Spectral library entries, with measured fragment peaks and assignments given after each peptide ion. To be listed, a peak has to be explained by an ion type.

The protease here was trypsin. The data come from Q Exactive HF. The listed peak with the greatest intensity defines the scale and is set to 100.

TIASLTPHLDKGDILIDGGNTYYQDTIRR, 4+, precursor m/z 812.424
1) 101.071, 8 Q immonium
2) 136.075, 6 Y immonium
3) 175.118, 12 y1
4) 187.143, 100 a2
5) 199.179, 13 internal IL-CO
6) 215.138, 25 b2
7) 227.174, 25 internal IL
8) 235.118, 11 internal PH
9) 286.173, 6 b3
10) 340.257, 6 internal ILI
11) 355.196, 11 b4-H2O
12) 373.206, 9 b4
13) 545.350, 7 y4
14) 722.349, 27 y12++
15) 779.861, 13 y13++
16) 803.435, 7 b8-H2O
17) 836.408, 10 y14++
18) 855.107, 8 y22+++
19) 855.435, 14 y22+++ iso1
20) 887.454, 27 y23+++
21) 892.952, 9 y15++
22) 949.497, 6 y16++
23) 987.827, 5 y26+++
24) 1011.504, 22 y27+++
25) 1035.506, 7 y18++
26) 1099.555, 8 y19++
27) 1157.080, 8 y20++
28) 1213.620, 9 y21++
29) 1330.681, 9 y23++
Match confidence: high, 99%